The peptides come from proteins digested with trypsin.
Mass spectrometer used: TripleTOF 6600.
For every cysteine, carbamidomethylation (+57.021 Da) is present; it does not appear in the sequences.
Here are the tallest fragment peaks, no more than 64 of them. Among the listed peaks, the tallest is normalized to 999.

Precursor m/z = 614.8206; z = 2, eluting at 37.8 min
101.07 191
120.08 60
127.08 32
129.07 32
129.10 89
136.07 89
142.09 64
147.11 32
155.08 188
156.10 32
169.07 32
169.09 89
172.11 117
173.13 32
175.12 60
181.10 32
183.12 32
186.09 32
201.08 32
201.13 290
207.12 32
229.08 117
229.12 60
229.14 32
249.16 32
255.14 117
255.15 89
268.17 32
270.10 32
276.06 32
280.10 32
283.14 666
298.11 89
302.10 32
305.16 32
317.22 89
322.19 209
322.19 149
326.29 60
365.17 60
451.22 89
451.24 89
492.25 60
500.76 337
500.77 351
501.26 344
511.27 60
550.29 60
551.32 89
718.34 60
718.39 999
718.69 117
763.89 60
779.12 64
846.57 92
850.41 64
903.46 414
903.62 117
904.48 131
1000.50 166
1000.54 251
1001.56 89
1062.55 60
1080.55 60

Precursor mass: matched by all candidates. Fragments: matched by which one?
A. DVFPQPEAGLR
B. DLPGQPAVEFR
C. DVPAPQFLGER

Answer: B
For the b and y ions, the match counts are 1 for A, 9 for B and 1 for C.

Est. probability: 0.99
Fragment matches: {"y1": 175.12, "y2": 322.19, "y3": 451.24, "y4": 550.29, "y6": 718.39, "y8": 903.46, "y9": 1000.54, "y9(2+)": 500.77, "b2": 229.12, "y2-17": 305.16, "y9-17(2+)": 492.25, "b4-18": 365.17, "a2": 201.13, "LPG internal": 268.17, "PGQ internal": 283.14, "immonium Q": 101.07, "immonium F": 120.08, "y9(2+)+i": 501.26, "y8+i": 904.48, "y9+i": 1001.56}